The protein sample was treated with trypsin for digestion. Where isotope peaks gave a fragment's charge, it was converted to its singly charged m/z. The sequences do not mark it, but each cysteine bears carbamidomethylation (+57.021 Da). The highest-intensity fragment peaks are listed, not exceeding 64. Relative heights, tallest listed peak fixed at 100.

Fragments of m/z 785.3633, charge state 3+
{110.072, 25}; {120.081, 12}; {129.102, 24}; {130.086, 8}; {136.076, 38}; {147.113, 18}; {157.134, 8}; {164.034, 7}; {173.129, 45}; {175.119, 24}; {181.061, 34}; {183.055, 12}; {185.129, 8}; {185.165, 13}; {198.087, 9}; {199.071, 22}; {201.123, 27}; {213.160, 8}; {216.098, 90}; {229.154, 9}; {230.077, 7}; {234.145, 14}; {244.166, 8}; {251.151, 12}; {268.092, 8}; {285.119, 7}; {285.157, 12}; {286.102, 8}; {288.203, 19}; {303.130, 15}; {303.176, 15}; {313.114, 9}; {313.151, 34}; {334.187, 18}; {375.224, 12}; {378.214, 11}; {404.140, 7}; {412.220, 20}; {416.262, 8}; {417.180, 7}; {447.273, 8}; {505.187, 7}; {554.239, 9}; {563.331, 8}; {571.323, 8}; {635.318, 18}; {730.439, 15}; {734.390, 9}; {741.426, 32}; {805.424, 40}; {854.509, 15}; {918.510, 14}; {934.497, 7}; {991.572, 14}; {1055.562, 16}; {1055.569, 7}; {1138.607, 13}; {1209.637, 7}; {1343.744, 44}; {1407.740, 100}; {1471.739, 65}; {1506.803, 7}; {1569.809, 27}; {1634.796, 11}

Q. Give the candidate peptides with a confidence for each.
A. SQSSNDTYPTAM[Oxidation]HIAVAM[Oxidation]ELR (high)

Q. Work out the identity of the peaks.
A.
y(13)-CH4SO+	1407.740
b(2)+	216.098
y(13)+	1471.739
y(7)+	805.424
Imm-Y	136.076
y(7)-CH4SO+	741.426
Imm-H	110.072
y(1)+	175.119
b(2)-NH3+	199.071
y(2)+	288.203
y(5)+	635.318
y(8)-CH4SO+	854.509
b(3)+	303.130
y(8)+	918.510
y(9)-CH4SO+	991.572
y(10)-CH4SO+	1138.607
y(14)+	1634.796
y(6)+	734.390
b(2)-H2O+	198.087
int PTAM[Oxidation]H	554.239
y(5)-CH4SO+	571.323
b(3)-NH3+	286.102
b(3)-H2O+	285.119
y(11)-CH4SO+	1209.637
int SSND	404.140
int PTAM[Oxidation]	417.180
y(9)+	1055.569

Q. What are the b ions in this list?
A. b2 and b3.

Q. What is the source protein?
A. fumarate hydratase (LOC118267378, A0A9R0EIQ5, Spodoptera frugiperda), residues 173 to 193; the same sequence is also encoded elsewhere (other genes: 3).